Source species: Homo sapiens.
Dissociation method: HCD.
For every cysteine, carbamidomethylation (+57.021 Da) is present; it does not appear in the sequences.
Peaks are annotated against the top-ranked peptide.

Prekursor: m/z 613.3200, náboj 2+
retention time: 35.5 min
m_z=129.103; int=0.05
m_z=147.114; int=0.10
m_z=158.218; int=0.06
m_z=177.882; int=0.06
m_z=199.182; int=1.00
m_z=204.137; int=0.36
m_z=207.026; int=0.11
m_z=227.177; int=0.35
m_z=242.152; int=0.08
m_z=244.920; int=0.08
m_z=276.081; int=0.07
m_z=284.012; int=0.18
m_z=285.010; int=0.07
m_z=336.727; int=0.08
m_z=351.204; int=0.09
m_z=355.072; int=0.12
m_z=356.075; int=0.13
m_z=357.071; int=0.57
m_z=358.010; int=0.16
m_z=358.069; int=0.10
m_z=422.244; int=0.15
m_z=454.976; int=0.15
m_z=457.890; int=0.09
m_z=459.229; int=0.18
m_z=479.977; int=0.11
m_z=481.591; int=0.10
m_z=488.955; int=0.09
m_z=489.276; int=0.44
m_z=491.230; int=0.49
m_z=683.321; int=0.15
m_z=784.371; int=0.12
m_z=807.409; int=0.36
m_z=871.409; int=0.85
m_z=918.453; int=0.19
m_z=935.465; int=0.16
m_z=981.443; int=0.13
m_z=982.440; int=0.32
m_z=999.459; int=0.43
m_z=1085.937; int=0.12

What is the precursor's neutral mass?
Neutral mass = 2 × (m/z − 1.00728) = 1224.625 Da.

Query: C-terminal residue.
Lysine (K).

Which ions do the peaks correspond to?
147.114,y(1) +K
204.137,y(2) +G
351.204,y(3) +F
422.244,y(4) +A
683.321,y(6) +NM(ox)
784.371,y(7) +T
871.409,y(8) +S
999.459,y(9) +Q
227.177,b(2) +IL
129.103,y(1)-H2O
807.409,y(8)-CH4SO
935.465,y(9)-CH4SO
981.443,y(9)-H2O
982.440,y(9)-NH3
491.230,y(9)-H2O++
199.182,a(2)
242.152,int(LQ)

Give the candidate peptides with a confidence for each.
ILQSTNM(ox)AFGK, 0.99

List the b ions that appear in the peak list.
b2.

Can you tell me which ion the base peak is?
mz=199.182; ion=a(2); description=the first 2 residues (IL), charge 1+, minus CO